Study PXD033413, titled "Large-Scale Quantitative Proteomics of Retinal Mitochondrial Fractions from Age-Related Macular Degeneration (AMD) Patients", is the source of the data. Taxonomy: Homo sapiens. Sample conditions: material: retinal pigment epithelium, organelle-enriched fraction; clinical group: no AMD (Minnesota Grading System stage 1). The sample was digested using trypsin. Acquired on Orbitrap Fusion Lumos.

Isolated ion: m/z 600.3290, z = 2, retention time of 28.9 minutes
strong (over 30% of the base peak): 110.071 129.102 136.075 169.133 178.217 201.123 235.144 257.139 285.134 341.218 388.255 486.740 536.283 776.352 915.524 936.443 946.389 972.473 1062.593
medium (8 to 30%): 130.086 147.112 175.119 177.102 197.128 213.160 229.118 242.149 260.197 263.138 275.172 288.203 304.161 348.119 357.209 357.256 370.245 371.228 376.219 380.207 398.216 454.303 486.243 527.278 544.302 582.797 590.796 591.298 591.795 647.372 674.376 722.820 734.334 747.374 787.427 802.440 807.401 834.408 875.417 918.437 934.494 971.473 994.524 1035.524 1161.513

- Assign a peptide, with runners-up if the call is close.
  HFLQEELRK
Estimated probability: 0.99

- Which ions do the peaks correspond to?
  147.112 [y1]; 674.376 [y5]; 802.440 [y6]; 915.524 [y7]; 1062.593 [y8]; 285.134 [b2]; 398.216 [b3]; 527.278 [b8²⁺]; 129.102 [y1-H2O]; 130.086 [y1-NH3]; 380.207 [b3-H2O]; 257.139 [a2]; 110.071 [imm(H)]
Another precursor seems to contribute: YVEC[Carbamidomethyl]SALTQK (2+), giving 263.138 [b2]; 275.172 [y2]; 376.219 [y3]; 647.372 [y6]; 807.401 [y7]; 936.443 [y8]